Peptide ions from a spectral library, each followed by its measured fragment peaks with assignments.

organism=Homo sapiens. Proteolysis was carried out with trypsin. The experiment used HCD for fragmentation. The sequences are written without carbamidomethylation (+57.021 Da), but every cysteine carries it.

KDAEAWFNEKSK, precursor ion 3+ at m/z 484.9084
mz 102.055 intensity 8 (imm(E)) | mz 110.072 intensity 14 | mz 120.081 intensity 100 (imm(F)) | mz 129.102 intensity 72 (y1-H2O) | mz 130.066 intensity 18 | mz 130.086 intensity 17 (y1-NH3) | mz 136.076 intensity 16 | mz 147.113 intensity 24 (y1) |
mz 159.078 intensity 6 (int DA-CO) | mz 159.092 intensity 73 (imm(W)) | mz 175.119 intensity 17 | mz 187.071 intensity 6 (int DA) | mz 187.087 intensity 13 | mz 191.118 intensity 4 | mz 223.108 intensity 18 | mz 227.102 intensity 3 (b2-NH3) |
mz 234.145 intensity 13 (y2) | mz 240.134 intensity 4 | mz 244.090 intensity 4 | mz 262.119 intensity 4 (int FN) | mz 272.171 intensity 3 | mz 302.359 intensity 6 | mz 315.167 intensity 9 (b3) | mz 316.113 intensity 10 (int DAE) |
mz 337.169 intensity 4 | mz 362.239 intensity 10 (y3) | mz 363.227 intensity 12 | mz 376.208 intensity 10 | mz 376.701 intensity 12 (y6²⁺) | mz 387.153 intensity 10 (int DAEA) | mz 399.237 intensity 4 | mz 426.195 intensity 9 (b4-H2O) |
mz 428.263 intensity 6 | mz 435.196 intensity 6 | mz 435.258 intensity 4 | mz 444.212 intensity 10 (b4) | mz 470.212 intensity 9 | mz 475.248 intensity 8 | mz 475.745 intensity 9 | mz 476.217 intensity 8 |
mz 479.234 intensity 19 (p-NH3³⁺) | mz 491.282 intensity 13 (y4) | mz 497.237 intensity 4 (b5-H2O) | mz 498.220 intensity 12 (b5-NH3) | mz 500.242 intensity 3 | mz 515.245 intensity 38 (b5) | mz 548.770 intensity 9 | mz 579.767 intensity 11 |
mz 587.321 intensity 4 (y5-H2O) | mz 588.291 intensity 18 | mz 597.296 intensity 13 | mz 599.314 intensity 18 | mz 601.780 intensity 9 (b10-NH3²⁺) | mz 605.325 intensity 59 (y5) | mz 662.817 intensity 18 (y11²⁺) | mz 673.341 intensity 6 |
mz 683.315 intensity 8 (b6-H2O) | mz 701.323 intensity 34 (b6) | mz 735.372 intensity 12 (y6-NH3) | mz 751.415 intensity 13 | mz 752.395 intensity 56 (y6) | mz 753.388 intensity 12 | mz 822.453 intensity 7 | mz 938.479 intensity 8 (y7)
Probability: 99%

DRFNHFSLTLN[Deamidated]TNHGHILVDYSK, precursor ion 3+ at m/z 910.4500
mz 120.081 intensity 52 (imm(F)) | mz 129.102 intensity 70 (y1-H2O) | mz 130.086 intensity 34 (y1-NH3) | mz 136.076 intensity 63 (imm(Y)) | mz 147.113 intensity 50 (y1) | mz 175.119 intensity 39 | mz 232.141 intensity 16 | mz 234.145 intensity 73 (y2) |
mz 251.151 intensity 16 (int HI) | mz 397.207 intensity 76 (y3) | mz 415.195 intensity 16 | mz 433.206 intensity 16 | mz 443.702 intensity 26 (b7-H2O²⁺) | mz 452.708 intensity 17 (b7²⁺) | mz 512.233 intensity 62 (y4) | mz 534.236 intensity 17 |
mz 550.766 intensity 51 (b9-H2O²⁺) | mz 584.805 intensity 17 (y10²⁺) | mz 611.306 intensity 38 (y5) | mz 669.330 intensity 31 | mz 692.349 intensity 37 (y12²⁺) | mz 717.371 intensity 30 | mz 724.382 intensity 38 (y6) | mz 730.351 intensity 44 |
mz 772.388 intensity 16 | mz 778.376 intensity 17 | mz 778.721 intensity 28 | mz 823.421 intensity 30 | mz 830.486 intensity 16 | mz 850.391 intensity 21 | mz 869.430 intensity 98 | mz 870.421 intensity 59 |
mz 872.446 intensity 17 | mz 876.433 intensity 54 | mz 878.422 intensity 15 (b15²⁺) | mz 899.437 intensity 32 | mz 904.438 intensity 47 (p-H2O³⁺) | mz 904.781 intensity 100 (p-NH3³⁺) | mz 946.937 intensity 53 (b16²⁺) | mz 947.959 intensity 16 |
mz 961.543 intensity 29 | mz 974.520 intensity 31 (y8) | mz 989.497 intensity 17 (a8) | mz 1003.487 intensity 52 (b17²⁺) | mz 1017.494 intensity 18 (b8) | mz 1031.552 intensity 46 (y9) | mz 1060.022 intensity 31 (b18²⁺) | mz 1075.551 intensity 15 |
mz 1101.532 intensity 17 (b9-NH3) | mz 1109.560 intensity 64 (b19²⁺) | mz 1118.555 intensity 16 (b9) | mz 1167.082 intensity 60 (b20²⁺) | mz 1168.599 intensity 30 (y10) | mz 1197.551 intensity 38 | mz 1220.637 intensity 15 | mz 1231.633 intensity 37 (b10) |
mz 1249.611 intensity 16 | mz 1329.636 intensity 53 (b11-NH3) | mz 1330.663 intensity 35 | mz 1331.647 intensity 28 | mz 1346.638 intensity 61 (b11) | mz 1388.750 intensity 89 | mz 1389.772 intensity 17 | mz 1561.735 intensity 17 (b13)
Probability: 95%
Alternatives: DRFNHFSLTLNTN[Deamidated]HGHILVDYSK, probability 5%